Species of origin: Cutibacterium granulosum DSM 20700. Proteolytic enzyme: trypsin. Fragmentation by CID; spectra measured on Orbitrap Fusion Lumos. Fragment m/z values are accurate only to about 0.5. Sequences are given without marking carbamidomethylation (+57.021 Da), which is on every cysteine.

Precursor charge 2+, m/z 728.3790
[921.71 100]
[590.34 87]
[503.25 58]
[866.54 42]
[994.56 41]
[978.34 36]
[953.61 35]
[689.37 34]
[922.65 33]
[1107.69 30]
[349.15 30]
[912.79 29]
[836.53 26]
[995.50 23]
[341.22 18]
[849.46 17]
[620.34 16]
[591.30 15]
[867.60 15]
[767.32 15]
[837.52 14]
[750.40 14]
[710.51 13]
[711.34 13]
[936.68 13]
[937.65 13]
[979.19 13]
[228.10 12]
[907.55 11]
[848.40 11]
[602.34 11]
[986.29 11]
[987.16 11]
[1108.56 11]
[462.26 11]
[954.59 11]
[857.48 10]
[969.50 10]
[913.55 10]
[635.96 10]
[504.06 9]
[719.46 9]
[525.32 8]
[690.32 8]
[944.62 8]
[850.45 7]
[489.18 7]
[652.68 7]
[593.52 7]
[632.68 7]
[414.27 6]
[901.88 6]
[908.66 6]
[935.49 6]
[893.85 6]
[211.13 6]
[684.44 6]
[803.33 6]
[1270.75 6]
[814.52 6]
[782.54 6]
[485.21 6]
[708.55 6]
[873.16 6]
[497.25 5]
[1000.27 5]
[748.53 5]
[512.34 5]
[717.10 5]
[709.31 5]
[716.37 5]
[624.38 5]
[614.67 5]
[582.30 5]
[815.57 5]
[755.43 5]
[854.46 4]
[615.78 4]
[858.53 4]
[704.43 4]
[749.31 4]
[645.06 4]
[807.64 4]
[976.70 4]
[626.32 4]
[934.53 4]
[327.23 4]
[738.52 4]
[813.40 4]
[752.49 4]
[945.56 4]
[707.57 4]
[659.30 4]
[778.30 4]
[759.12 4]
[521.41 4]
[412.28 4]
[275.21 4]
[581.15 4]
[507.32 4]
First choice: NAYISAFVSPSTAK
Posterior probability: 0.99
Modified residues: none
Elemental formula: C66H102N16O21
Theoretical neutral mass: 1454.7405 Da
Precursor error: +2.0 ppm
Bond coverage: 8 of 13
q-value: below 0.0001
What each peak is:
y6+: 590.34
y5+: 503.25
b8+: 866.54
y10+: 994.56
b9+: 953.61
y7+: 689.37
y11+: 1107.69
b3+: 349.15
y8+: 836.53
y10+ isotope: 995.50
b8-NH3+: 849.46
b6+: 620.34
y6+ isotope: 591.30
b8+ isotope: 867.60
b7+: 767.32
y8+ isotope: 837.52
b7-NH3+: 750.40
y9+: 907.55
b8-H2O+: 848.40
b6-H2O+: 602.34
y11+ isotope: 1108.56
b4+: 462.26
b9+ isotope: 954.59
y12++: 635.96
y5+ isotope: 504.06
precursor-H2O++: 719.46
y7+ isotope: 690.32
b8-NH3+ isotope: 850.45
y9+ isotope: 908.66
b9-H2O+: 935.49
y12+: 1270.75
y5-H2O+: 485.21